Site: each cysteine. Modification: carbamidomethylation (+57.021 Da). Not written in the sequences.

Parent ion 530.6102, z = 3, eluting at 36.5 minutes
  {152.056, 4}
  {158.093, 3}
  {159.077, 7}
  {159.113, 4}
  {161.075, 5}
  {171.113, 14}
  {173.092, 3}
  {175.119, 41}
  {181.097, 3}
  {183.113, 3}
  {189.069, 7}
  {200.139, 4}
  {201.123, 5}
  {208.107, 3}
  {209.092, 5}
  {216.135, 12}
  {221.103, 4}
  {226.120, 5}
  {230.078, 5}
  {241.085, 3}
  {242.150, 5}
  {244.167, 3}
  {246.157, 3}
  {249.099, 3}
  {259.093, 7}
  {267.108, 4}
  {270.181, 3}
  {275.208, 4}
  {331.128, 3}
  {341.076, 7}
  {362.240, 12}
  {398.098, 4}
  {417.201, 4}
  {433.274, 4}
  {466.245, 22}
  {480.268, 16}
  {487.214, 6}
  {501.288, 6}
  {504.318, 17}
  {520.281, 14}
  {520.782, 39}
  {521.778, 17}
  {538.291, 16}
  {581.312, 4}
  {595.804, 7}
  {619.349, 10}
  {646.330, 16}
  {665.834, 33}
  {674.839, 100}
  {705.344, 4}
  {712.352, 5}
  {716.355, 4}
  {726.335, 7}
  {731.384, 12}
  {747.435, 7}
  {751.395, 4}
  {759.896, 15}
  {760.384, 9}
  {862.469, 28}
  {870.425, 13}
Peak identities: 275.208 -> y2+, 362.240 -> y3+, 433.274 -> y4+, 504.318 -> y5+, 619.349 -> y6+, 747.435 -> y7+, 862.469 -> y8+, 538.291 -> y10++, 595.804 -> y11++, 646.330 -> y12++, 674.839 -> y13++, 731.384 -> y14++, 759.896 -> y15++, 242.150 -> b3+, 665.834 -> y13-H2O++, 159.077 -> int GT, 171.113 -> int GI, 216.135 -> int SK, 230.078 -> int DN, 331.128 -> int TDN
Possible peptides:
1. AGIGTDNVDKDAASKK (firm)
Modifications: none
Chemical formula: C65H112N20O26
Mass error: +2.0 ppm
Cleavages seen: 13 of 15
Source protein: D-3-phosphoglycerate dehydrogenase (serA, Q5LN57)
Position in protein: 74-89
Protein's organism: Ruegeria pomeroyi
Neutral mass: 1588.809 Da

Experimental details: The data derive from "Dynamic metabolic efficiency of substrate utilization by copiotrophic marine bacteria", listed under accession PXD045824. Organisms in this study: Alteromonas macleodii and Ruegeria pomeroyi DSS-3. Recorded for this sample: strain: DSS-3; material: cells; medium: acetate. The digestion used trypsin. Instrument of acquisition: Orbitrap Fusion.